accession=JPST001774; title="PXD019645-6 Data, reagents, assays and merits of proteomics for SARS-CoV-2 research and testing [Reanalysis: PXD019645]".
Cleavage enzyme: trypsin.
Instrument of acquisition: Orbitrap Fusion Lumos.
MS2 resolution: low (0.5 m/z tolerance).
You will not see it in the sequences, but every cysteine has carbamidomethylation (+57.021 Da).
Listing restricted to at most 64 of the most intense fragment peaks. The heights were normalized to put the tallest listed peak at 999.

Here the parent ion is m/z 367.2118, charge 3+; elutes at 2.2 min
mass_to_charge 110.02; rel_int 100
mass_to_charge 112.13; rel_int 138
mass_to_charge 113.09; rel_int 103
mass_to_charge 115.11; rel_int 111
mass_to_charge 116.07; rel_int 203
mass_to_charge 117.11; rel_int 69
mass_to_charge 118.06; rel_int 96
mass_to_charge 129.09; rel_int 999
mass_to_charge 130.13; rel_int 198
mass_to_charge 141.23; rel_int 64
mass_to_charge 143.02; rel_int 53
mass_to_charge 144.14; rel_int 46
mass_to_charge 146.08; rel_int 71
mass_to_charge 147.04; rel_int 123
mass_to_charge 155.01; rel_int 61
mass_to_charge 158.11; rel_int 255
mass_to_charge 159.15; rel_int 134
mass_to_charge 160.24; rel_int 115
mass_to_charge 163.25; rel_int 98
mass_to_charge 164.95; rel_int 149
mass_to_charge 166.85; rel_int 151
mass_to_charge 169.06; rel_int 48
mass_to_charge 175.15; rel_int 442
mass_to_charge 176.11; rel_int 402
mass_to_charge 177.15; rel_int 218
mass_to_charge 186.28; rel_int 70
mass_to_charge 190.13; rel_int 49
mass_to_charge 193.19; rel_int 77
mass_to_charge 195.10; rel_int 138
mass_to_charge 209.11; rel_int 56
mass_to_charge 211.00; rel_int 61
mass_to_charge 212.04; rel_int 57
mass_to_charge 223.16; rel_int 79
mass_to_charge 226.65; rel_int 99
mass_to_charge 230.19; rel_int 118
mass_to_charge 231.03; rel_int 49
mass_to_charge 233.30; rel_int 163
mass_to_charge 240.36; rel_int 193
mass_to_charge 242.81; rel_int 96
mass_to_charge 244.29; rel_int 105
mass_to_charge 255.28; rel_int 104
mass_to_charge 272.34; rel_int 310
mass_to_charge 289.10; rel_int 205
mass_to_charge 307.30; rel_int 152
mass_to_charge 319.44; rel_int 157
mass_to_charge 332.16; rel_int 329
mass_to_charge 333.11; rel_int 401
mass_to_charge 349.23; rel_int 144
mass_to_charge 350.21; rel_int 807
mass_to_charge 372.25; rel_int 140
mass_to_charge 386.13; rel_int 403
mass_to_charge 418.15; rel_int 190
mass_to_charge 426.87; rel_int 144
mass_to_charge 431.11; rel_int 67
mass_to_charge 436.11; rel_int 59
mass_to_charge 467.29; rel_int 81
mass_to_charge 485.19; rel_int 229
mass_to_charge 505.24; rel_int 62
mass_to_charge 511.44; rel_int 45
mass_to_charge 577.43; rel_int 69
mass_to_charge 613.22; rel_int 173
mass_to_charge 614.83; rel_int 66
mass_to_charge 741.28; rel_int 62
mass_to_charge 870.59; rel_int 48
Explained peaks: 158.11 [y1-NH3] | 175.15 [y1] | 230.19 [b2] | 244.29 [b4^2] | 272.34 [y2] | 307.30 [y5^2] | 386.13 [y3] | 485.19 [y4] | 613.22 [y5] | 741.28 [y6] | 870.59 [y7]
Top candidate: TKEQKVNPR
Estimated confidence: 0.99
Alternative assignments: none close
Mods: none | Chemical formula: C46H82N16O15 | Share of listed intensity explained: 22% | Backbone bonds with an ion: 7 of 8 | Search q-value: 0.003